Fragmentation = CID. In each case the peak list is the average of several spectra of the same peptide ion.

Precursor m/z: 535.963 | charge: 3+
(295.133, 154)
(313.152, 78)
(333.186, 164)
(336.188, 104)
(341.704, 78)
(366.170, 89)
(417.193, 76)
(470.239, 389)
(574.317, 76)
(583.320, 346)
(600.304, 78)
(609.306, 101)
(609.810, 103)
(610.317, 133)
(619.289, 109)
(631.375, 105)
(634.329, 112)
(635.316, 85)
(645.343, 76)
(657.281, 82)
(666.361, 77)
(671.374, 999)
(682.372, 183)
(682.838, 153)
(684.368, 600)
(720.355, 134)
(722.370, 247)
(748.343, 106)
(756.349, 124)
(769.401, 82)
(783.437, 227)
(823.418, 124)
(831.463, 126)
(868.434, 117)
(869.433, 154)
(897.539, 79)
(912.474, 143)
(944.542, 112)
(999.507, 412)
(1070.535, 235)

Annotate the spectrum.
333.186	y3
470.239	y4
583.320	y5
684.368	y6
783.437	y7
912.474	y8
999.507	y9
1070.535	y10
609.306	y11++
682.838	y12++
823.418	b7
666.361	y6-H2O
600.304	y11-H2O++
366.170	int(FFA)
417.193	int(SEVT)
609.810	y11++ iso1
610.317	y11++ iso2

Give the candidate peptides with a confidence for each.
{"KLFFASEVTLHASR": "99%"}

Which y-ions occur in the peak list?
y3, y4, y5, y6, y7, y8, y9, y10, y11 and y12.

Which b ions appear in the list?
b7.

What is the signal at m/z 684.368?
The ion at m/z 684.368 is y6, corresponding to the last 6 residues (TLHASR), charge 1+.